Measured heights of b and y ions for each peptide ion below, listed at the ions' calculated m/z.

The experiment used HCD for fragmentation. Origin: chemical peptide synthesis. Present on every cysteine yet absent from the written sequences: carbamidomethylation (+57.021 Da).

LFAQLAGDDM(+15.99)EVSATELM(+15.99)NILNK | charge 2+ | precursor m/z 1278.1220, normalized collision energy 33
(147.113 49) = y1+;
(261.156 100) = y2+;
(261.160 100) = b2+;
(332.197 34) = b3+;
(374.240 60) = y3+;
(460.255 60) = b4+;
(601.367 31) = y5+;
(1162.614 33) = y10+;
(1249.646 35) = y11+

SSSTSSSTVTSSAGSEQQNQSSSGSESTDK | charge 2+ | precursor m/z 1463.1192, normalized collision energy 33
(147.113 11) = y1+;
(175.071 10) = b2+;
(262.103 2) = b3+;
(262.140 25) = y2+;
(363.151 13) = b4+;
(363.187 22) = y3+;
(450.183 9) = b5+;
(450.219 60) = y4+;
(537.215 10) = b6+;
(579.262 21) = y5+;
(624.247 5) = b7+;
(666.294 27) = y6+;
(723.316 54) = y7+;
(725.295 4) = b8+;
(806.340 17) = y15++;
(810.348 70) = y8+;
(824.363 7) = b9+;
(897.380 77) = y9+;
(925.411 5) = b10+;
(984.412 100) = y10+;
(1112.470 27) = y11+;
(1226.513 57) = y12+;
(1227.534 20) = b14+;
(1354.572 16) = y13+;
(1482.630 13) = y14+;
(1611.673 7) = y15+;
(1698.705 9) = y16+;
(1699.725 6) = b18+;
(1755.726 25) = y17+;
(1826.763 10) = y18+;
(1913.796 12) = y19+

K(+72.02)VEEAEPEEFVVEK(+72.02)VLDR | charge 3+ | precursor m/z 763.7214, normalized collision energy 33
(175.119 64) = y1+;
(290.146 48) = y2+;
(300.192 16) = b2+;
(403.230 27) = y3+;
(429.234 21) = b3+;
(465.766 5) = y7++;
(502.298 36) = y4+;
(557.251 22) = b9++;
(558.277 10) = b4+;
(629.314 22) = b5+;
(680.319 5) = b11++;
(702.414 38) = y5+;
(758.357 59) = b6+;
(766.404 6) = y12++;
(831.457 77) = y6+;
(930.525 100) = y7+;
(984.452 13) = b8+;
(1029.594 28) = y8+;
(1113.495 29) = b9+;
(1176.662 16) = y9+;
(1260.563 10) = b10+;
(1305.705 9) = y10+

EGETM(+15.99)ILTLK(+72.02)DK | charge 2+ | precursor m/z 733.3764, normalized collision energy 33
(147.113 25) = y1+;
(187.071 13) = b2+;
(262.140 18) = y2+;
(316.114 9) = b3+;
(462.256 44) = y3+;
(564.197 7) = b5+;
(575.340 24) = y4+;
(676.388 80) = y5+;
(677.281 7) = b6+;
(789.472 100) = y6+;
(902.556 63) = y7+;
(1049.591 21) = y8+;
(1150.639 10) = y9+